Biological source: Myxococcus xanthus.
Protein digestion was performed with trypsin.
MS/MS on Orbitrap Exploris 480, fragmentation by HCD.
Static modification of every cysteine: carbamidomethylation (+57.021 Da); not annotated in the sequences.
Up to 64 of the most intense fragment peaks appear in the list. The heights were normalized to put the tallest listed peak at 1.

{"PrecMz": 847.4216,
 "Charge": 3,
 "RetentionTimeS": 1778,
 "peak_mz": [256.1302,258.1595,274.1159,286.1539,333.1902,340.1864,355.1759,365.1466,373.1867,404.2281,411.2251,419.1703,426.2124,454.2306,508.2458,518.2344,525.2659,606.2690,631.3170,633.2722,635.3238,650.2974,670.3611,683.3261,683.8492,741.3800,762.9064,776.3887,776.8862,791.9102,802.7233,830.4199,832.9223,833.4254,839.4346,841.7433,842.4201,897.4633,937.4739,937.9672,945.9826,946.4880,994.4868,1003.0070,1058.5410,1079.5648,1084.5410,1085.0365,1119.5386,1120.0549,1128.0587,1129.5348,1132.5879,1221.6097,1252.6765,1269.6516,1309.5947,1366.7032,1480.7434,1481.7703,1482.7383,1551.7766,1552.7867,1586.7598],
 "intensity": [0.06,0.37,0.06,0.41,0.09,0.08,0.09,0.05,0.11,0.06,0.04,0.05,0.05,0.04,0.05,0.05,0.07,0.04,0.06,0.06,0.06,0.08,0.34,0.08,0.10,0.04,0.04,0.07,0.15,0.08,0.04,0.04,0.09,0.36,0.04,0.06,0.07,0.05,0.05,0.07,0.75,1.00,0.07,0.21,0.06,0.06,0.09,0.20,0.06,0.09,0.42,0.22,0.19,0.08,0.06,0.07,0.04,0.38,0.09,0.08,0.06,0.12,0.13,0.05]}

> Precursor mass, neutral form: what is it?
2539.243 Da, from (m/z − 1.00728) × 3.

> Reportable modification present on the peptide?
No modifications to list.

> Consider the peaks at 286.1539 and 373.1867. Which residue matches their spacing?
Observed 87.0328, residue mass 87.0320, matched to serine (S).

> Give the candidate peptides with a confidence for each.
VWSYNPEIANPHWIYPGNQVR [99%]

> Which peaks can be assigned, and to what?
946.4880: y16^2 13C; 945.9826: y16^2; 1128.0587: y19^2; 286.1539: b2; 1366.7032: y11; 258.1595: a2; 833.4254: y7; 670.3611: y6; 1003.0070: y17^2; 1085.0365: y18^2 13C; 1132.5879: y9; 1552.7867: y13 13C; 1551.7766: y13; 373.1867: b3; 683.8492: y11^2; 355.1759: b3-H2O; 1480.7434: y12; 832.9223: y14^2; 1084.5410: y18^2; 340.1864: PEI internal; 650.2974: b5; 994.4868: y17-NH3^2; 525.2659: PEIAN internal; 1269.6516: y10; 937.9672: y16-NH3^2 13C; 776.3887: y13^2; 274.1159: WS internal; 1119.5386: y19-NH3^2; 635.3238: y10^2; 841.7433: precursor-NH3^3; 633.2722: b5-NH3; 937.4739: y16-NH3^2; 897.4633: y15^2; 365.1466: SYN internal; 518.2344: b4-H2O; 411.2251: PEIA internal; 454.2306: NPEI internal

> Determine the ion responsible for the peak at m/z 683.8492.
The peak at m/z 683.8492 is y11^2: the last 11 residues (PHWIYPGNQVR), charge 2+.

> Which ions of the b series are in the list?
b2, b3 and b5.

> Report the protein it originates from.
LysM peptidoglycan-binding domain-containing protein (HNV28_34445, A0A7Y4IQ48), residues 106 to 126 (shared; other genes: 2).

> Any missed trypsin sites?
It has none.